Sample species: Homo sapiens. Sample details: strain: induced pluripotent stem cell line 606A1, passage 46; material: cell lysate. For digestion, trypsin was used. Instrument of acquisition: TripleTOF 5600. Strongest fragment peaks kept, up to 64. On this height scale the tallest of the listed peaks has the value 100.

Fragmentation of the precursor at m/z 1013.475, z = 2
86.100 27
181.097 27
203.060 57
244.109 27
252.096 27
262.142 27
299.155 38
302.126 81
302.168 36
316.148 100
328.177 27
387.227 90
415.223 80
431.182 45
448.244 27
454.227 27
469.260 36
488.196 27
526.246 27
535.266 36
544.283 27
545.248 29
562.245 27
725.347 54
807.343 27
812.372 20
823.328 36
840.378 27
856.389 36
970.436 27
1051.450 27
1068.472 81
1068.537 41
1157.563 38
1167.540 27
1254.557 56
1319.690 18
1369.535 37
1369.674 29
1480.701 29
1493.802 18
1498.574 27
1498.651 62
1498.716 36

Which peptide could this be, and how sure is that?
- ISDVIEDSVVEDYNSVDK, very high

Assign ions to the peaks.
262.142 y2, 316.148 b3, 387.227 a4, 415.223 b4, 448.244 y4, 544.283 y5-18, 545.248 y5-17, 725.347 y6, 840.378 y7, 1051.450 y9-17, 1068.472 y9, 1167.540 y10, 1498.651 y13

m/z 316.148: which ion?
m/z 316.148: b3, the first 3 residues (ISD), charge 1+.

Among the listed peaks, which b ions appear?
b3 and b4.

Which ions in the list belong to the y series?
y2, y4, y6, y7, y9, y10 and y13.